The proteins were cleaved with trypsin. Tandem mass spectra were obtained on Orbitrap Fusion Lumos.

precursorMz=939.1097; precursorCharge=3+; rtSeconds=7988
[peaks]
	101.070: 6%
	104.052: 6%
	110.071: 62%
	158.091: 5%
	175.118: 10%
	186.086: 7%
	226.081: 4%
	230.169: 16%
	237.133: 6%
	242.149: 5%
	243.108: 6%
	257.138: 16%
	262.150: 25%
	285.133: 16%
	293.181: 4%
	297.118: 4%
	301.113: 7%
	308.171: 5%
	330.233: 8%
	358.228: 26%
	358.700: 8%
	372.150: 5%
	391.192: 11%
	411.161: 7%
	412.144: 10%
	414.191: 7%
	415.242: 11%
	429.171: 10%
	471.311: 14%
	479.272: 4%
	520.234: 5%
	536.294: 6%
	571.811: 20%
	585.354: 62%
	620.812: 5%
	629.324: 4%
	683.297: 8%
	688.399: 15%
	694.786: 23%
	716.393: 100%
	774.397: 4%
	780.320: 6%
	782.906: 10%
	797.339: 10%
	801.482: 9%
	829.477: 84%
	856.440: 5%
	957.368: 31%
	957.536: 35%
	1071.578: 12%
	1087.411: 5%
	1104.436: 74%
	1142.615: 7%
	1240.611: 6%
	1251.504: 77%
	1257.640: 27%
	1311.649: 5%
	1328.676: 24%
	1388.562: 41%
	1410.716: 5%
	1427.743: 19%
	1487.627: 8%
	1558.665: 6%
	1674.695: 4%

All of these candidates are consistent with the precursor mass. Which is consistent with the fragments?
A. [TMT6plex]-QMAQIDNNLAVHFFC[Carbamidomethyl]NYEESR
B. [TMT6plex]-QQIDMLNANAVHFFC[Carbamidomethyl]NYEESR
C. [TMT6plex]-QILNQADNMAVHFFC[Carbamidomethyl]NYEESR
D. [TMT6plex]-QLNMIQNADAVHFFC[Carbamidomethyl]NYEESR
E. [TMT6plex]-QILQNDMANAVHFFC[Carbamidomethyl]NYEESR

Candidate D: [TMT6plex]-QLNMIQNADAVHFFC[Carbamidomethyl]NYEESR. The b and y ions that match come to 19 for A, 19 for B, 20 for C, 26 for D and 20 for E.

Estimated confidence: very high
Assigned peaks:
* 101.070 = Q immonium
* 104.052 = M immonium
* 110.071 = H immonium
* 158.091 = y1-17
* 175.118 = y1
* 186.086 = int. NA
* 230.169 = whole tag
* 237.133 = int. VH
* 242.149 = int. IQ
* 243.108 = int. QN
* 257.138 = int. HF-28
* 262.150 = y2
* 285.133 = int. HF
* 301.113 = int. NAD
* 308.171 = int. AVH
* 330.233 = a1
* 358.228 = b1
* 372.150 = int. NADA
* 391.192 = y3
* 429.171 = int. QNAD
* 471.311 = b2
* 520.234 = y4
* 585.354 = b3
* 683.297 = y5
* 688.399 = a4
* 694.786 = y10^2
* 716.393 = b4
* 774.397 = b12-17^2
* 780.320 = y6-17
* 782.906 = b12^2
* 797.339 = y6
* 801.482 = a5
* 829.477 = b5
* 856.440 = b13^2
* 957.368 = y7
* 957.536 = b6
* 1071.578 = b7
* 1087.411 = y8-17
* 1104.436 = y8
* 1142.615 = b8
* 1240.611 = b9-17
* 1251.504 = y9
* 1257.640 = b9
* 1311.649 = b10-17
* 1328.676 = b10
* 1388.562 = y10
* 1410.716 = b11-17
* 1427.743 = b11
* 1487.627 = y11
* 1558.665 = y12